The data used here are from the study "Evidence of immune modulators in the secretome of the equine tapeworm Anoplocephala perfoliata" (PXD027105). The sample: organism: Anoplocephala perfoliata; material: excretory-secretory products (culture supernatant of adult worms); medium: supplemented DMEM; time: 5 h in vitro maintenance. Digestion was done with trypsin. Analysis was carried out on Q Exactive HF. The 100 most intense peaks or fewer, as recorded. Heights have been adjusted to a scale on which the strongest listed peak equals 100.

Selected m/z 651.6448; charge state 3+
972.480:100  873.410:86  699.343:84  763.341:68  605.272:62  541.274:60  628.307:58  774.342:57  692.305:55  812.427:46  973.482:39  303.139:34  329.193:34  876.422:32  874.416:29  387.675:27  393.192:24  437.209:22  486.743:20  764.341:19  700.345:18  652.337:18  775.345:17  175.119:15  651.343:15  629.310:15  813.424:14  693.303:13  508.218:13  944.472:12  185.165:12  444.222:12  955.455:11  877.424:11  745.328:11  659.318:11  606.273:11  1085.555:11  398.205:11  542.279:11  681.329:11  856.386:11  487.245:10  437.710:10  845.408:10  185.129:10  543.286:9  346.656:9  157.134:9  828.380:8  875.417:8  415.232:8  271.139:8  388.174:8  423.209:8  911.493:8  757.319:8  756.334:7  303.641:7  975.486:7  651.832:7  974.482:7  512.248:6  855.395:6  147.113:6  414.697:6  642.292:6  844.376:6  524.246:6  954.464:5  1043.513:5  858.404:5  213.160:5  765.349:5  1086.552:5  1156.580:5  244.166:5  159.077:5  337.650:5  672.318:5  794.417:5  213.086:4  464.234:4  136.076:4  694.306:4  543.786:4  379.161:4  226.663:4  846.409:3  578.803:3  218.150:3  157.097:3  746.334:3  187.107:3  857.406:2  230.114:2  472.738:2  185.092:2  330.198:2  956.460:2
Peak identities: no assignments
Top candidate: not identified
Neutral mass: 1951.913 Da